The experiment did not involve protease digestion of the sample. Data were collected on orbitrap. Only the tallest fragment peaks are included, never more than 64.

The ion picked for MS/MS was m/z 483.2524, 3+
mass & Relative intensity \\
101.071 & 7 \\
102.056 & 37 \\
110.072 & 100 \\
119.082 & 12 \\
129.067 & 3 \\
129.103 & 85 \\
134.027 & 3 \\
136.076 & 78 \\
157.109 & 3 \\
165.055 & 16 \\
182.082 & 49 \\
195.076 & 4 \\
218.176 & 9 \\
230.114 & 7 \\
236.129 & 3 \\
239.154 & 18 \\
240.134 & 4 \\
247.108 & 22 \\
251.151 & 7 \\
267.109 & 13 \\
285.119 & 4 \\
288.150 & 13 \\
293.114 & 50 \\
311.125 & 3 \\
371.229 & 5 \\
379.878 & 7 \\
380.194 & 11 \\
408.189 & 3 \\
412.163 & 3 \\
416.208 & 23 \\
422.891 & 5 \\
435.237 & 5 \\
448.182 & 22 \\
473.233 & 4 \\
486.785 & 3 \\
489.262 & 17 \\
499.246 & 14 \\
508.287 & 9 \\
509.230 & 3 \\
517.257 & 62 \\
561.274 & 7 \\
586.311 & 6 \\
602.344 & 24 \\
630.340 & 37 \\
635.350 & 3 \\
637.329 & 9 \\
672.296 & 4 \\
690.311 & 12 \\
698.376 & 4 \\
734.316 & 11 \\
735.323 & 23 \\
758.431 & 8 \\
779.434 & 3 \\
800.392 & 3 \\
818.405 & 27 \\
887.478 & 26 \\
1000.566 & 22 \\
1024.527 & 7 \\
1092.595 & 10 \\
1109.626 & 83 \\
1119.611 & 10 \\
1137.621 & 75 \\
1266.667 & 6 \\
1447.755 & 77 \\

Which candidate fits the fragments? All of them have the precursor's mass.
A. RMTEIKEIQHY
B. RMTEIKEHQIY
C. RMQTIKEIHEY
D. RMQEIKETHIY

The answer is C, RMQTIKEIHEY.

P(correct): 99%
Interpreted peaks: 182.08 -> y1, 311.13 -> y2, 448.18 -> y3, 561.27 -> y4, 690.31 -> y5, 818.41 -> y6, 288.15 -> b2, 416.21 -> b3, 517.26 -> b4, 630.34 -> b5, 758.43 -> b6, 887.48 -> b7, 1000.57 -> b8, 1137.62 -> b9, 1266.67 -> b10, 293.11 -> y2-18, 672.30 -> y5-18, 800.39 -> y6-18, 499.25 -> b4-18, 435.24 -> b7-18^2, 1119.61 -> b9-18, 489.26 -> a4, 602.34 -> a5, 1109.63 -> a9, 230.11 -> internal QT, 251.15 -> internal IH, 267.11 -> internal HE, 371.23 -> internal IKE, 380.19 -> internal EIH, 508.29 -> internal KEIH, 101.07 -> Imm-Q, 102.06 -> Imm-E, 110.07 -> Imm-H, 136.08 -> Imm-Y